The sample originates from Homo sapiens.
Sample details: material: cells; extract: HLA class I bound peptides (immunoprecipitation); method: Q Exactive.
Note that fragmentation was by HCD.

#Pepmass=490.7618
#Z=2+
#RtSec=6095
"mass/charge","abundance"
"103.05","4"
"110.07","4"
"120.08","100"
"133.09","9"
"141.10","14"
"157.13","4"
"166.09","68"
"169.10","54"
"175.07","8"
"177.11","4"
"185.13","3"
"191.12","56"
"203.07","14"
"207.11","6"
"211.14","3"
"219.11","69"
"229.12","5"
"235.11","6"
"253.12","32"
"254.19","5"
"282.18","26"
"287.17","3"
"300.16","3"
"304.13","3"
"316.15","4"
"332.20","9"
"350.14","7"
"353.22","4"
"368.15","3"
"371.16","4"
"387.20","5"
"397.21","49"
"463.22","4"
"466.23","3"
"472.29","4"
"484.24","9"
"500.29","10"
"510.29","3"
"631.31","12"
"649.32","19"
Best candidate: AFIPAIDSF, near certain
Modifications: none; Molecular formula: C48H69N9O13; Monoisotopic mass: 979.5015 Da; Precursor error: +7.7 ppm; Cleavages seen: 6 of 8; Residues the ladder does not order: A1-F2, P4-A5
Ions assigned: 166.09 [y1], 253.12 [y2], 368.15 [y3], 649.32 [y6], 219.11 [b2], 332.20 [b3], 500.29 [b5], 235.11 [y2-H2O], 350.14 [y3-H2O], 463.22 [y4-H2O], 631.31 [y6-H2O], 191.12 [a2], 472.29 [a5], 141.10 [int(PA-CO)], 157.13 [int(AI-CO)], 169.10 [int(PA)], 175.07 [int(DS-CO)], 185.13 [int(AI)], 203.07 [int(DS)], 211.14 [int(IP)], 229.12 [int(ID)], 282.18 [int(IPA)], 300.16 [int(AID)], 397.21 [int(PAID)], 484.24 [int(PAIDS)], 120.08 [imm(F)]